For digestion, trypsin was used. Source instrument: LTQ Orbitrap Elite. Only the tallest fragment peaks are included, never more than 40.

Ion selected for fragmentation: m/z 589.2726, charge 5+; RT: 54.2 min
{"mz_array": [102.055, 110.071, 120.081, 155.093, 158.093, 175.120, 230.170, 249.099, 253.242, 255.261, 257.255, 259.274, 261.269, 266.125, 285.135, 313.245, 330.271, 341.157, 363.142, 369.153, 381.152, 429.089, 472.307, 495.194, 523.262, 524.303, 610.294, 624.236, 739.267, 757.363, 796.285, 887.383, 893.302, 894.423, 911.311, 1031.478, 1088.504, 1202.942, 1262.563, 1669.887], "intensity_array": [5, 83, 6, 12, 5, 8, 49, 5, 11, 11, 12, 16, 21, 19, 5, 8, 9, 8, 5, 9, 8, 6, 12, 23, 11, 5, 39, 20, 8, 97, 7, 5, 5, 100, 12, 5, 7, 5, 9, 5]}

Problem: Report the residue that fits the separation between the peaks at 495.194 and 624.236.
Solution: Taking the difference yields 129.042, in agreement with glutamate (E), residue mass 129.043.

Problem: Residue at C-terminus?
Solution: Arginine (R).

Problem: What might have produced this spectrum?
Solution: {"HQDNEDGDNK(+229.16)NALSSGHHFSGSFGR": "99%"}

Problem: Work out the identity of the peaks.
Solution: y8 at 894.423; y7 at 757.363; imm(H) at 110.071; cleaved tag at 230.170; y6 at 610.294; b4 at 495.194; b5 at 624.236; b2 at 266.125; b8 at 911.311; internal-NK(+229.16) at 472.307; y5 at 523.262; internal-SSGH at 369.153; y12 at 1262.563; b3 at 381.152; y1 at 175.120; b6 at 739.267; y10 at 1088.504; b7 at 796.285; imm(F) at 120.081; y9 at 1031.478; b2-NH3 at 249.099; internal-HF at 285.135; b3-H2O at 363.142; b8-H2O at 893.302; y1-NH3 at 158.093; imm(E) at 102.055

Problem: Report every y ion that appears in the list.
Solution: y1, y5, y6, y7, y8, y9, y10 and y12.